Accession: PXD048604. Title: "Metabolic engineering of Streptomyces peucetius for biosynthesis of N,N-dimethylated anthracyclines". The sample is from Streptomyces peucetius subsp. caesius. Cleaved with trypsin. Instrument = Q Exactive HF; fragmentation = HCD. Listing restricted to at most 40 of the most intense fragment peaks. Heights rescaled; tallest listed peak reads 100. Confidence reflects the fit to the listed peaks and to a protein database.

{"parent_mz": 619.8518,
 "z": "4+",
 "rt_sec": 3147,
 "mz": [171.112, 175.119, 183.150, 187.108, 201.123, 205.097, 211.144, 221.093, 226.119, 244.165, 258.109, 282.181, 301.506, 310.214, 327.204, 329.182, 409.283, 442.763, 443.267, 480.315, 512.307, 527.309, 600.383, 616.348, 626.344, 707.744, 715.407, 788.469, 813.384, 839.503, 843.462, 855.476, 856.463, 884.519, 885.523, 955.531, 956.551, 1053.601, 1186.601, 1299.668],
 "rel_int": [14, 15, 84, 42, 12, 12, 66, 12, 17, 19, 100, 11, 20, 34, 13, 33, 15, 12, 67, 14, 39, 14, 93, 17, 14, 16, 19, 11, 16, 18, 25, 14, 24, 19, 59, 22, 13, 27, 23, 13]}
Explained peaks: 175.119: y1; 600.383: y5; 715.407: y6; 843.462: y8; 1186.601: y11; 1299.668: y12; 856.463: y16++; 955.531: y18++; 258.109: b3; 327.204: PTK internal; 480.315: PIVVA internal
Rank 1: AADVPIVVAVNKIDVEGADPTKVR [strong, 90%]
Modifications: none
Precursor error: +3.4 ppm
Bond coverage: 9 of 23
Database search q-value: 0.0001
Measured neutral mass: 2475.378 Da
Residues the ladder does not order: A1-D3, V4-I6, A9-K12, D14-E16, G17-A18, P20-V23